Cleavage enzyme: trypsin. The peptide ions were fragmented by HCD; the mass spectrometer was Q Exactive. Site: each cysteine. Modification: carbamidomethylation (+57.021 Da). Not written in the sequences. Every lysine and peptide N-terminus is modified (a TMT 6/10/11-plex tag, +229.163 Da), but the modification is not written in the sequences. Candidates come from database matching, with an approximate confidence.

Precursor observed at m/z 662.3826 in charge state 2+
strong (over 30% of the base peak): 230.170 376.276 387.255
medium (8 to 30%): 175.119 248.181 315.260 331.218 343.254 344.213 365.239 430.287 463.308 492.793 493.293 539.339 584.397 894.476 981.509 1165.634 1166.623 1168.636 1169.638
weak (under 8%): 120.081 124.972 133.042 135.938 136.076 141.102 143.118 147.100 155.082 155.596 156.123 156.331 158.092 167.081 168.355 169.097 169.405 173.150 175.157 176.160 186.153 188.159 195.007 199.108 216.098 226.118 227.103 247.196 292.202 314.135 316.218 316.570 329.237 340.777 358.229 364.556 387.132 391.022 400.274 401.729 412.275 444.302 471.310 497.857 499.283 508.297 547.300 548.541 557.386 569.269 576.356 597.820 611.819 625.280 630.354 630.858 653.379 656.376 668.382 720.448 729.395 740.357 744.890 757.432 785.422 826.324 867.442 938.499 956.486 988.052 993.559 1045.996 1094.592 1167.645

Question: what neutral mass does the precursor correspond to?
The m/z less the proton mass (1.00728), all multiplied by 2, is 1322.751 Da.

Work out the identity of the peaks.
y1 376.276 | y2 539.339 | y3 668.382 | y5 894.476 | y6 981.509 | b1 343.254 | b2 430.287 | b4 656.376 | b5 785.422 | b2-H2O 412.275 | a1 315.260 | a5 757.432 | p-H2O^2+ 653.379 | internal SPE 314.135 | imm Y 136.076 | intact tag 230.170

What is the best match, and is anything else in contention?
ISPEEYK
ID confidence: highly likely